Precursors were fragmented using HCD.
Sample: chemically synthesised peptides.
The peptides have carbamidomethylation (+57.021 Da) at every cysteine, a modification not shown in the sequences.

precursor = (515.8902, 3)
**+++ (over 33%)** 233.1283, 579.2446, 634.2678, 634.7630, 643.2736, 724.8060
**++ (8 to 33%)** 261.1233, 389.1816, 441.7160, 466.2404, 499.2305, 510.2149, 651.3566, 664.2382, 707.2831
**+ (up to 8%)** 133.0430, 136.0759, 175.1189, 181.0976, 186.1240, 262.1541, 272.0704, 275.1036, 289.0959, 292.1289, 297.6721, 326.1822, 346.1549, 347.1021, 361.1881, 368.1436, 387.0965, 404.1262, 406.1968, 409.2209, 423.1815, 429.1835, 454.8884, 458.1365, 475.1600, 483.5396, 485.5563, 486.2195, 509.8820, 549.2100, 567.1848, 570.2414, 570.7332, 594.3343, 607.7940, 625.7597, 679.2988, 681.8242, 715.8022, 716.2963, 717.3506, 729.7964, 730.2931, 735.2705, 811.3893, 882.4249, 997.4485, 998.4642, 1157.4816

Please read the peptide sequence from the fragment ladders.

The 3+ precursor at m/z 515.8902 corresponds to a neutral mass of 1544.649 Da.

The y series goes from the C-terminus, and its starting value is water plus a proton (19.018):
y1 175.1189: +156.1011 = R
y2 262.1541: +87.0352 = S
y3 409.2209: +147.0668 = F
y4 466.2404: +57.0195 = G
y5 594.3343: +128.0939 = K
y6 651.3566: +57.0223 = G
y7 811.3893: +160.0327 = C(+57.02)
y8 882.4249: +71.0356 = A
y9 997.4485: +115.0236 = D
y10 1157.4816: +160.0331 = C(+57.02)
Remainder from the last y ion to MH+: 388.17 = a gap that this step does not resolve

Series: b; read from: N-terminus; start: a proton (1.007):
b2 261.1233: +260.1160 = a gap that may be L/I + M(+15.99), or P + Y (this step gives no order)
b3 389.1816: +128.0583 = Q
b4 549.2100: +160.0284 = C(+57.02)
b5 664.2382: +115.0282 = D
b6 735.2705: +71.0323 = A

The steps fix (260.1160 Da)QCDACGKGFSR, where a mass stands for residues that they leave open.

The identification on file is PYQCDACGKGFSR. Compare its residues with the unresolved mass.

260.1160: PY, 260.116 by calculation
Total: 1544.650 Da calculated, 1544.649 Da from the precursor.

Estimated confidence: very strong
Matched peaks: 133.04 immonium C(cam), 136.08 immonium Y, 175.12 y1, 186.12 internal GK, 233.13 a2, 261.12 b2, 262.15 y2, 289.10 internal QC, 292.13 internal YQ, 297.67 y5++, 326.18 y6++, 346.15 internal CGK, 347.10 internal CDA, 361.19 a3, 389.18 b3, 404.13 internal QCD, 406.20 y7++, 409.22 y3, 429.18 y11+++, 441.72 y8++, 466.24 y4, 475.16 internal QCDA, 483.54 y12+++, 499.23 y9++, 509.88 parent-H2O+++, 510.21 parent-NH3+++, 549.21 b4, 567.18 internal YQCD, 570.24 y10-H2O++, 570.73 y10-NH3++, 579.24 y10++, 594.33 y5, 634.27 y11-H2O++, 634.76 y11-NH3++, 643.27 y11++, 651.36 y6, 664.24 b5, 707.28 a6, 715.80 y12-H2O++, 716.30 y12-NH3++, 724.81 y12++, 735.27 b6, 811.39 y7, 882.42 y8, 997.45 y9, 1157.48 y10